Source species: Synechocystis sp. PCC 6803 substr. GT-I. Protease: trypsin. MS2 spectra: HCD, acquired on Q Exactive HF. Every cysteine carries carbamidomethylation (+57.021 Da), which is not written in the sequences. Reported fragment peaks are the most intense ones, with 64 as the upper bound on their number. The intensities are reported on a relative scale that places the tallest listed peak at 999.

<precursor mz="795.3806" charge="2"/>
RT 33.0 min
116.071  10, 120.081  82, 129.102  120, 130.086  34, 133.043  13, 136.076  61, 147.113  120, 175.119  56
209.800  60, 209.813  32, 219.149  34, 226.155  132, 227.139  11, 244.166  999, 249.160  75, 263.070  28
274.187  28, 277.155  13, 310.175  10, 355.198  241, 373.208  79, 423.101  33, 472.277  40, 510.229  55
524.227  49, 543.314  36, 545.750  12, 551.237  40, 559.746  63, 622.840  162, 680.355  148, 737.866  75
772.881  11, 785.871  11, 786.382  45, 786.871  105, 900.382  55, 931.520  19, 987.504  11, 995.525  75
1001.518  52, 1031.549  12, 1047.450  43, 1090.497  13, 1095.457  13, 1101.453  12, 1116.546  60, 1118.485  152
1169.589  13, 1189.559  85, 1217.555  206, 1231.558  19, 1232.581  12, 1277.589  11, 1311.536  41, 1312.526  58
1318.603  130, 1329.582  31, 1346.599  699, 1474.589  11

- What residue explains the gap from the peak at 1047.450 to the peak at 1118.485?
  The interval measures 71.035 and matches alanine (A), residue mass 71.037.

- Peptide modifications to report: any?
  Nope.

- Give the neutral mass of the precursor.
  Using (m/z − 1.00728) × 2, the mass is 1588.747 Da.

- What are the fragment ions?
  244.17 → y2+
1346.60 → b12+
355.20 → y3-H2O+
1217.56 → b11+
622.84 → y11++
1118.49 → b10+
680.36 → y12++
226.16 → y2-H2O+
1318.60 → a12+
147.11 → y1+
129.10 → y1-H2O+
786.87 → prec-NH3++
1189.56 → a11+
120.08 → Imm-F
373.21 → y3+
737.87 → y13++
559.75 → b10++
900.38 → b8+
524.23 → b9++
786.38 → prec-H2O++
1047.45 → b9+
551.24 → b10-NH3++
472.28 → y4+
543.31 → y5+
130.09 → y1-NH3+
1329.58 → b12-NH3+
1090.50 → a10+
1031.55 → y9+
1101.45 → b10-NH3+
227.14 → y2-NH3+

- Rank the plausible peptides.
  DDDGRLNNFAVEPK (confident)